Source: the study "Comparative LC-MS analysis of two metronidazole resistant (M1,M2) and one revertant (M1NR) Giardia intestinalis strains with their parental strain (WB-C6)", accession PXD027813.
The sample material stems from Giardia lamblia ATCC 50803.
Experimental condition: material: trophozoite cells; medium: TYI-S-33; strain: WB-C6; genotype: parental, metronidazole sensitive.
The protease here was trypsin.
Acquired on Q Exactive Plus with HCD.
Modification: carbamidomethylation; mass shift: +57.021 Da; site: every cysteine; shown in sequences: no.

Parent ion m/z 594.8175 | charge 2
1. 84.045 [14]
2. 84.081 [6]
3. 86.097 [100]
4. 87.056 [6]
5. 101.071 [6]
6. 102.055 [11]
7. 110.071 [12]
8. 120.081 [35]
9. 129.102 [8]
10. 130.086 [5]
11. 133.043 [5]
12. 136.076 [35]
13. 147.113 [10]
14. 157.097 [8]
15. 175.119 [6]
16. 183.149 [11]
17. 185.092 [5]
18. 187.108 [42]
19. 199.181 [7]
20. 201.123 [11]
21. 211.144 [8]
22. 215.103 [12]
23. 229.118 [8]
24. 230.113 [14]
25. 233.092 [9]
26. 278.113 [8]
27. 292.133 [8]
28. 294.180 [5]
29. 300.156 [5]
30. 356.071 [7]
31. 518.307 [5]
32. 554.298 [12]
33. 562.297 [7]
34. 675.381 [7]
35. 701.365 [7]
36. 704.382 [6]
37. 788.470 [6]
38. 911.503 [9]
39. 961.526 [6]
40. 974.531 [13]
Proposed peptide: DVGELLAASWK (confident, 99%)
Chemical formula: C54H85N13O17; Calculated monoisotopic mass: 1187.6186 Da; Mass error: +1.5 ppm; Intensity explained: 53%; From protein: Alpha-12 giardin (GL50803_0010073, E2RTX8); Residues: 64-74; Order taken from the database: D1-V2, G3-E4, A7-W10
Marked peaks: 84.045 immonium E-H2O, 84.081 immonium K-NH3, 86.097 immonium L/I, 102.055 immonium E, 129.102 y1-H2O, 130.086 y1-NH3, 147.113 y1, 157.097 internal VG, 187.108 a2, 215.103 b2, 230.113 internal AAS, 300.156 internal GEL, 562.297 y5, 675.381 y6, 788.470 y7, 974.531 y9